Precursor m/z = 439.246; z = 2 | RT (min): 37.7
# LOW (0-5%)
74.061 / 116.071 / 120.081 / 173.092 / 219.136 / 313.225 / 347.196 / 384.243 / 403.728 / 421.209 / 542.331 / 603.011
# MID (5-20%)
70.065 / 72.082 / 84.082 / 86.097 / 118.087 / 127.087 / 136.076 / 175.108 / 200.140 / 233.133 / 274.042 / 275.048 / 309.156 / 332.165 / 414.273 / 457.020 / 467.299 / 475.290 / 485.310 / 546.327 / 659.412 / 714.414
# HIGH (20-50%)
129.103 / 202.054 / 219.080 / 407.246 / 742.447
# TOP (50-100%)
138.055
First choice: AM(ox)LAKTAGV
Reliability: secure
Share of listed intensity explained: 43%
Bond coverage: 7 of 8
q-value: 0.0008
Precursor neutral mass: 876.477 Da
Assignments: 72.082 (immonium V); 74.061 (immonium T); 84.082 (immonium K-NH3); 86.097 (immonium L/I); 118.087 (y1); 175.108 (y2); 219.080 (b2); 313.225 (internal LAK); 332.165 (b3); 347.196 (y4); 403.728 (y8^2+); 407.246 (precursor-CH4SO^2+); 414.273 (internal LAKT); 467.299 (b5-CH4SO); 475.290 (y5); 546.327 (y6); 659.412 (y7); 742.447 (y8-CH4SO)

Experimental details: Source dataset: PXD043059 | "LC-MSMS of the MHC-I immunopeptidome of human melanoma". Sample: Homo sapiens. Sample conditions: extract: MHC class I immunoprecipitated peptides. Protease digestion: not performed. Run on orbitrap.